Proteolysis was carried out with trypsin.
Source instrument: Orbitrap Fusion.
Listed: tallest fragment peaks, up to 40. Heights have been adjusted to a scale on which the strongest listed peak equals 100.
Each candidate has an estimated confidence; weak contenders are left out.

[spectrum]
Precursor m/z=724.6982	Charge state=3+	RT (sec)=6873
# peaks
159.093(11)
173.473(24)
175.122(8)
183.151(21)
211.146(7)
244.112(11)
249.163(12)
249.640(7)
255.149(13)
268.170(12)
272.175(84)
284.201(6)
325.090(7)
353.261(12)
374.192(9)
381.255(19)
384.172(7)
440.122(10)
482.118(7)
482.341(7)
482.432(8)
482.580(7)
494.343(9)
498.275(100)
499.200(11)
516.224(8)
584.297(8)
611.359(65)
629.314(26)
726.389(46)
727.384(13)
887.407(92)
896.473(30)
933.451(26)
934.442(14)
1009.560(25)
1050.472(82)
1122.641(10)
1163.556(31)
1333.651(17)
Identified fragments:
159.093  W immonium
175.122  y1
183.151  internal IP-28
211.146  internal IP
244.112  internal GW
249.640  y4^2
255.149  y2-17
268.170  internal PIG
272.175  y2
284.201  internal IGL
325.090  internal YC(+58.01)
381.255  internal IPIG
384.172  b4-18
494.343  internal PIGLL
498.275  y4
499.200  b5-17
516.224  b5
611.359  y5
629.314  b6
726.389  y6
887.407  y7
896.473  b9
1009.560  b10
1050.472  y8
1122.641  b11
1163.556  y9
1333.651  y11
Assignment: SAGWNIPIGLLYC(+58.01)DLPEPR
Match confidence: very high, 99%
Other candidates: none
Modified residues: carboxymethylation on C13 | Molecular formula: C99H150N24O29S | Calculated monoisotopic mass: 2171.0721 Da | Precursor error: +0.3 ppm | Matched intensity: 83% | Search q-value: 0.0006